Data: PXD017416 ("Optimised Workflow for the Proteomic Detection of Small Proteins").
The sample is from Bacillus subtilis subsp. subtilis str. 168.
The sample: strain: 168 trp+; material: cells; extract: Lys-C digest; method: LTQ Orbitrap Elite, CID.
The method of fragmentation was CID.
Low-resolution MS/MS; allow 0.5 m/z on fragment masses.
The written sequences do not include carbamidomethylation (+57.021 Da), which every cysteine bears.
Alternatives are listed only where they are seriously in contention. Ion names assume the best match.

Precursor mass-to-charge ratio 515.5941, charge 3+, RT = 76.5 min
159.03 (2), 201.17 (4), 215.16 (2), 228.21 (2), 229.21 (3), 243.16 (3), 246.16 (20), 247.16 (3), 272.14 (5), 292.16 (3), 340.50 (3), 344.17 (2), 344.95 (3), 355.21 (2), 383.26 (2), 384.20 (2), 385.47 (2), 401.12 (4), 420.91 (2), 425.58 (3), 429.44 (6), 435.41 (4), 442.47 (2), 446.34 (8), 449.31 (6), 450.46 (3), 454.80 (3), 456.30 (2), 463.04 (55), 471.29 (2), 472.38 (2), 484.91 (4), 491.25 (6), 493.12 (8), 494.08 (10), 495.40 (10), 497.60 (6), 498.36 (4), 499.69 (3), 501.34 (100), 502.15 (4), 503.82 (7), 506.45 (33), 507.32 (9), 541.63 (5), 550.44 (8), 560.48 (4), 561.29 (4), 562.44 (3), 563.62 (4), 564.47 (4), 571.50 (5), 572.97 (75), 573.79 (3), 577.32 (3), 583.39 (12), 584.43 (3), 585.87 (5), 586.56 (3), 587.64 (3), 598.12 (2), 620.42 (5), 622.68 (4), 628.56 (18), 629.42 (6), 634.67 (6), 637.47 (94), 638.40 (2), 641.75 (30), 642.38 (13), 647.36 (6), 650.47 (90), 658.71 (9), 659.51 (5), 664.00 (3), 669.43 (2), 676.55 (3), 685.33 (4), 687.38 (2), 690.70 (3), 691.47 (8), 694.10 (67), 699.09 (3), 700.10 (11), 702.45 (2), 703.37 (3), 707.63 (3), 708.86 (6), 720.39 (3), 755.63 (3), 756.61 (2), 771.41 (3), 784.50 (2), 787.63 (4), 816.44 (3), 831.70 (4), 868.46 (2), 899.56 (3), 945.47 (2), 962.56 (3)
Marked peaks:
mz,ion
246.16,y2
446.34,y4
583.39,y5
572.97,y9 2+
637.47,y10 2+
694.10,y11 2+
463.04,y11 3+
159.03,b1
272.14,b2
720.39,b5
962.56,b7
650.47,b10 2+
700.10,b11 2+
628.56,y10-H2O 2+
641.75,b10-H2O 2+ or b10-NH3 2+
584.43,y5 isotope
Proposed peptide: (carb)-DLEYRIEHAEVK
Confidence: 0.80
Close rivals: other 0.20
Precursor neutral mass: 1543.760 Da